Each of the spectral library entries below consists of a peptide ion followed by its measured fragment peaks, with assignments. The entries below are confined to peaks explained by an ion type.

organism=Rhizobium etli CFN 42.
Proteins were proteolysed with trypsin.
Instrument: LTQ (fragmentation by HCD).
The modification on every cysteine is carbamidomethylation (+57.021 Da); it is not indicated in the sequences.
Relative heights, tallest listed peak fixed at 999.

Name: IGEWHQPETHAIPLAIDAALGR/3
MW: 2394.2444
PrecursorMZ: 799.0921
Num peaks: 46
110.072 68 immonium H
159.093 15 immonium W
175.120 30 y1
183.150 39 int IP-CO
209.104 12 int HA
211.145 30 int IP
266.126 14 int HQ
282.182 32 int AIP
300.157 27 b3
310.153 17 int THA
416.262 10 y4
423.237 10 int THAI
487.301 102 y5
498.798 86 y10^2
510.295 11 int PLAID
536.248 28 int PETHA
555.342 13 y11^2
595.297 35 a5
599.278 50 b10-H2O^2
602.328 60 y6
608.284 235 b10^2
623.296 36 b5
634.798 23 b11-H2O^2
643.802 430 b11^2
649.333 29 int PETHAI
700.344 97 b12^2
700.846 97 b12^2 M+1
715.413 63 y7
751.355 93 b6
786.450 127 y8
822.961 33 y16^2
877.987 13 y17-H2O^2
878.482 25 y17-NH3^2
899.535 58 y9
955.516 18 y18^2
977.454 30 b8
979.566 14 y10-NH3
996.588 999 y10
1060.490 35 b9-H2O
1078.499 57 b9
1109.673 92 y11
1180.711 60 y12
1215.557 16 b10
1286.597 46 b11
1371.678 14 a12
1399.682 60 b12
Est. probability: 0.99

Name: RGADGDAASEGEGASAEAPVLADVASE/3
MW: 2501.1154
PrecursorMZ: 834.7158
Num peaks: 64
130.050 77 y1-H2O
131.082 71 int AS-CO
148.061 478 y1
159.077 230 int AS
169.135 172 int PV-CO
187.072 197 int AD
197.130 192 int PV
201.088 108 int AE
217.083 231 y2-H2O
235.094 999 y2
244.094 200 int GAD
268.167 75 int APV
274.105 153 int SEG
286.142 114 int ADV
288.120 194 y3-H2O
300.157 144 int LAD
306.131 188 y3
310.214 238 int PVL
357.179 77 int ADVA
359.158 75 int AASE
373.174 140 int DVAS
381.251 209 int APVL
399.227 91 int VLAD
400.196 205 b4
456.695 130 b10-H2O^2
494.213 134 b11^2
496.279 662 int PVLAD
549.730 72 b12-H2O^2
558.734 177 b12^2
572.244 243 b6
578.239 165 b13-H2O^2
587.245 346 b13^2
595.349 182 int PVLADV
613.754 100 b14-H2O^2
622.764 148 b14^2
643.282 275 b7
657.273 329 b15-H2O^2
666.283 133 b15^2
686.327 82 a8
692.794 143 b16-H2O^2
714.319 692 b8
757.312 112 b17-H2O^2
766.320 169 b17^2
783.343 183 b9-H2O
792.833 128 b18-H2O^2
801.351 317 b9
801.837 133 b18^2
802.341 175 b18^2 M+1
882.464 94 y9-H2O
890.893 81 b20-H2O^2
900.477 259 y9
912.383 104 b10-H2O
930.395 790 b10
953.501 111 y10-H2O
987.417 347 b11
1088.469 72 a12
1116.460 489 b12
1173.480 271 b13
1216.521 112 a14
1244.520 448 b14
1331.553 147 b15
1402.589 73 b16
1531.632 215 b17
1602.671 423 b18
Est. probability: 0.99